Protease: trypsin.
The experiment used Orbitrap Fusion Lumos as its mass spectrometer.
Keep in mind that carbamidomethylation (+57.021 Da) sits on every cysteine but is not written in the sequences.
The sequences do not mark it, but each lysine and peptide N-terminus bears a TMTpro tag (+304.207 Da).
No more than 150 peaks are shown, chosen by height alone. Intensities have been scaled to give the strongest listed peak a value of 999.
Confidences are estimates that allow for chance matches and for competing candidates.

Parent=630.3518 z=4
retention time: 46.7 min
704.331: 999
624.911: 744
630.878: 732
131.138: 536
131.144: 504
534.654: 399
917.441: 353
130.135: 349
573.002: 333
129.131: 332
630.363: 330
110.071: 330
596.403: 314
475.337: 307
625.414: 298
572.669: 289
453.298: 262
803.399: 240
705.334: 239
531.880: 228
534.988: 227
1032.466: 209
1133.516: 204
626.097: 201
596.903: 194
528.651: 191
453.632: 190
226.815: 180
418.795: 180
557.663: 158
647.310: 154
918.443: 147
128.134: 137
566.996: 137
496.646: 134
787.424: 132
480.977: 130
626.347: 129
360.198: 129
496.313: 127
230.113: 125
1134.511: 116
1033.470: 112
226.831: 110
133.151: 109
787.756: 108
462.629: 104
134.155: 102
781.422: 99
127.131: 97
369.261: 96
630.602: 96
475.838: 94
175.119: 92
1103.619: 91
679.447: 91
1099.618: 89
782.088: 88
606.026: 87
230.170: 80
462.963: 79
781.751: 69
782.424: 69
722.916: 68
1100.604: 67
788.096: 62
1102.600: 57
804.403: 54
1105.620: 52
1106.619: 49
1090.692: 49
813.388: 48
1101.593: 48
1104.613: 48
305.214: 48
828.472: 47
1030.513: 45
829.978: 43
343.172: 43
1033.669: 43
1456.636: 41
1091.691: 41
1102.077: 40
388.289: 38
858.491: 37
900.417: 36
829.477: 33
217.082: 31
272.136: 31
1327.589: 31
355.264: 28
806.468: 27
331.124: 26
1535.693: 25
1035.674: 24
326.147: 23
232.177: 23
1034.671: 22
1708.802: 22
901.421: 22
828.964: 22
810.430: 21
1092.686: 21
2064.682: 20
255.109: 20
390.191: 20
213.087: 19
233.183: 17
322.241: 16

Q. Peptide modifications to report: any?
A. Nope.

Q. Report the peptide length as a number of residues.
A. Number of residues: 18.

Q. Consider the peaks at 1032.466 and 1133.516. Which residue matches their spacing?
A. The two peaks differ by 101.050; this matches threonine (T), residue mass 101.048.

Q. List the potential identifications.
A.
1. KVIIEGHTDNVGSAEANR [0.99]

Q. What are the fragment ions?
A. 110.071 [imm(H)], 127.131 [reporter ion], 128.134 [reporter ion], 129.131 [reporter ion], 130.135 [reporter ion], 131.138 [reporter ion], 131.144 [reporter ion], 133.151 [reporter ion], 134.155 [reporter ion], 175.119 [y1], 217.082 [int. TD], 272.136 [y2-NH3], 305.214 [cleaved tag], 331.124 [int. TDN], 343.172 [y3-NH3], 360.198 [y3], 369.261 [b1^2+], 418.795 [b2^2+], 462.629 [b7^3+], 462.963 [b7^3+ 13C], 475.337 [b3^2+], 475.838 [b3^2+ 13C], 496.313 [b8^3+], 496.646 [b8^3+ 13C], 531.880 [b4^2+], 534.654 [b9^3+], 534.988 [b9^3+ 13C], 572.669 [b10^3+], 573.002 [b10^3+ 13C], 596.403 [b5^2+], 596.903 [b5^2+ 13C], 624.911 [b6^2+], 625.414 [b6^2+ 13C], 626.097 [p-NH3^4+], 626.347 [p-NH3^4+ 13C], 647.310 [y6], 704.331 [y7], 705.334 [y7 13C], 803.399 [y8], 804.403 [y8 13C], 858.491 [b10^2+], 900.417 [y9-NH3], 901.421 [y9-NH3 13C], 917.441 [y9], 918.443 [y9 13C], 1032.466 [y10], 1033.470 [y10 13C], 1133.516 [y11], 1134.511 [y11 13C], 1327.589 [y13], 1456.636 [y14]

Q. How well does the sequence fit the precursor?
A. Expected m/z 630.3522; deviation -0.6 ppm.

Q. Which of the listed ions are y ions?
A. y1, y3, y6, y7, y8, y9, y10, y11, y13 and y14.

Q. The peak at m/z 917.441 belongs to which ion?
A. The peak at m/z 917.441 comes from y9, that is, the last 9 residues (NVGSAEANR), charge 1+.